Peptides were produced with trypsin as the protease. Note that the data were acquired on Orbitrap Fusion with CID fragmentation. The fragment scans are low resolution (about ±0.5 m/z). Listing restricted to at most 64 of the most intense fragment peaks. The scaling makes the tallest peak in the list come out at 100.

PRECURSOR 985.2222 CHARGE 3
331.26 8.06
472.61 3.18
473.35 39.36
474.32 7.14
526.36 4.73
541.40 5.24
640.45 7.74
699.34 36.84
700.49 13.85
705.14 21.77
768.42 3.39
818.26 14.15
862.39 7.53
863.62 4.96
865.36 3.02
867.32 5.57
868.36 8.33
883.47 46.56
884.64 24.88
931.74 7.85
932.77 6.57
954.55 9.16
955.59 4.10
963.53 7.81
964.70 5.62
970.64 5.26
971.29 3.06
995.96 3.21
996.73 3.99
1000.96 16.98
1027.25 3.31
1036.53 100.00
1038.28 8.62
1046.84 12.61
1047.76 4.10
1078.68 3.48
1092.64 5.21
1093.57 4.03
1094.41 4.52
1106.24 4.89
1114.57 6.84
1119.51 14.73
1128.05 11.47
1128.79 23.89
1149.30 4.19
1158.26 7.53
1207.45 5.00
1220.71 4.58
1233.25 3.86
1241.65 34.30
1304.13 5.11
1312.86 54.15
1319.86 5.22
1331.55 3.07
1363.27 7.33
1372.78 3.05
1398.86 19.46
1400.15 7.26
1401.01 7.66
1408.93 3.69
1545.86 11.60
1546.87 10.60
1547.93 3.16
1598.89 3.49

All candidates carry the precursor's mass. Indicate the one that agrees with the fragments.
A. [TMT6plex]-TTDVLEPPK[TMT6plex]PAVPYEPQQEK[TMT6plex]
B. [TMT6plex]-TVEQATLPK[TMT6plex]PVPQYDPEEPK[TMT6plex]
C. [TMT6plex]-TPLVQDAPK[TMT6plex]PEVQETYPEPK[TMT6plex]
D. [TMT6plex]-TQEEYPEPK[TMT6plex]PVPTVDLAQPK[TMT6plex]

C

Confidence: almost certain, 99%
Marked peaks:
ion	m/z
b1	331.26
y2	473.35
y2+i	474.32
b3	541.40
b4	640.45
y4	699.34
y4+i	700.49
b9^2	705.14
b5	768.42
b11^2	818.26
y5	862.39
b6	883.47
b6+i	884.64
b13^2	931.74
b7	954.55
b7+i	955.59
y6	963.53
y6+i	964.70
y13^2	1000.96
y14^2	1036.53
b15^2	1046.84
y7	1092.64
b16-H2O^2 or b16-NH3^2	1119.51
b16^2	1128.05
y17^2	1207.45
y8	1220.71
b18^2	1241.65
y9	1319.86
b9	1408.93
y11	1545.86
y11+i	1546.87